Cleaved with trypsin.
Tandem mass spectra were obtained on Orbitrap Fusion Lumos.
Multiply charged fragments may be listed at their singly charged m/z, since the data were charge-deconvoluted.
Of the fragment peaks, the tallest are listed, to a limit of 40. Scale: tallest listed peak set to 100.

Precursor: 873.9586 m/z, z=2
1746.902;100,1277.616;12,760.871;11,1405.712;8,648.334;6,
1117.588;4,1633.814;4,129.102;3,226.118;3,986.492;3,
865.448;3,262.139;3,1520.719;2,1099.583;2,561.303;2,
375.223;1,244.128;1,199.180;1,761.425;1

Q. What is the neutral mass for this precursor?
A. The calculation (m/z − 1.00728) × 2 returns 1745.903 Da.

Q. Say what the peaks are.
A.
y1-H2O	129.102
a2	199.180
y2-H2O	244.128
y2	262.139
y3	375.223
y4	561.303
y5	648.334
y12²⁺	760.871
y6	761.425
p-NH3²⁺	865.448
b8	986.492
b9	1099.583
y9	1117.588
y10	1277.616
y11	1405.712
y13	1633.814
p	1746.902

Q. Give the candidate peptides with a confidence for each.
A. ILDKC[+57.0215]NEIISWLDK
ID confidence: very strong

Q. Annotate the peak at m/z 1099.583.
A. mz=1099.583; ion=b9; description=the first 9 residues (ILDKCNEII), charge 1+

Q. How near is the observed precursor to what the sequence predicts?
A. Referenced to the computed m/z of 873.9584, the error is +0.3 ppm.